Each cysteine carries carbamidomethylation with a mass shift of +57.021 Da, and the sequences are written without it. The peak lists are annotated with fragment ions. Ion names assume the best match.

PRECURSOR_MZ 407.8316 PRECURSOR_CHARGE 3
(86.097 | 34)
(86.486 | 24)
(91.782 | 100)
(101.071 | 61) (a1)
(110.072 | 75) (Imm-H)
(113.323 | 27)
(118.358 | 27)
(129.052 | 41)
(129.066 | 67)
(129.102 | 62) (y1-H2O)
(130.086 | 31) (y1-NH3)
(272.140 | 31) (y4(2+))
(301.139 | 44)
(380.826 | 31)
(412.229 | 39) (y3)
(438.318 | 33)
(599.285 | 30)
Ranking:
1) QCM[+15.9949]QDMHQK (confidence 65%)
2) QCMQDM[+15.9949]HQK (confidence 20%)
Same sequence; the site is what is uncertain.
From protein: Phosducin (Pdc, Q9QW08)
Location: 94-102
Protein's organism: Mus musculus

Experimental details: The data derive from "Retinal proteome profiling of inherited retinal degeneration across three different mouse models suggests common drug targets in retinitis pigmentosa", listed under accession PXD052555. The sample was prepared from Mus musculus. Experimental condition: material: retina; genotype: wild type; health: healthy; time: postnatal day 38; setting: dark rearing to postnatal day 28, then cyclic light rearing for 9 days; sex: male. The digest was prepared with trypsin. Fragmentation by HCD; spectra measured on Q Exactive.